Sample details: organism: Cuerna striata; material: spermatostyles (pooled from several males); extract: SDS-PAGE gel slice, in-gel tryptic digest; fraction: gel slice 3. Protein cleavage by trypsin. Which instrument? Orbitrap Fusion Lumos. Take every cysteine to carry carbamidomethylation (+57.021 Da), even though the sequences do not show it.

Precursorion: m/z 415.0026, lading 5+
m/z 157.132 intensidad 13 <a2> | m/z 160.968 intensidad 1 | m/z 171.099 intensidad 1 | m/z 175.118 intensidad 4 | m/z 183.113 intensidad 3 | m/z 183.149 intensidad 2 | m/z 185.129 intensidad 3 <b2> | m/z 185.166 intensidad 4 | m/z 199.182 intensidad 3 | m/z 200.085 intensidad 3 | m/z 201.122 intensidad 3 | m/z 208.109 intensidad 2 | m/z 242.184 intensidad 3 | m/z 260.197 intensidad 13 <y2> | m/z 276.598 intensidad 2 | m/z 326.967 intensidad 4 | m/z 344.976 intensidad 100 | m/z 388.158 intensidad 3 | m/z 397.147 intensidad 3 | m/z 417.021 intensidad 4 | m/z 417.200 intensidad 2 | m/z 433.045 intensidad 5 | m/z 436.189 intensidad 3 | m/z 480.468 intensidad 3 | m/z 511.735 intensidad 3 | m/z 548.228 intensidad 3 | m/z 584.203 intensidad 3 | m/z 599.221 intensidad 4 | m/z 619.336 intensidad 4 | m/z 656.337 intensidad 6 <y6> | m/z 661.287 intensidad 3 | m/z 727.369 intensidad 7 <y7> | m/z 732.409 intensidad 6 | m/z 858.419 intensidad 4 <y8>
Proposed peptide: ALLNNSHYYHMAHSGDLK
Assignment confidence: highly likely
Other candidates: none close
Precursor error: +1.2 ppm
Matched intensity: 20%
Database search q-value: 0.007
Measured neutral mass: 2069.977 Da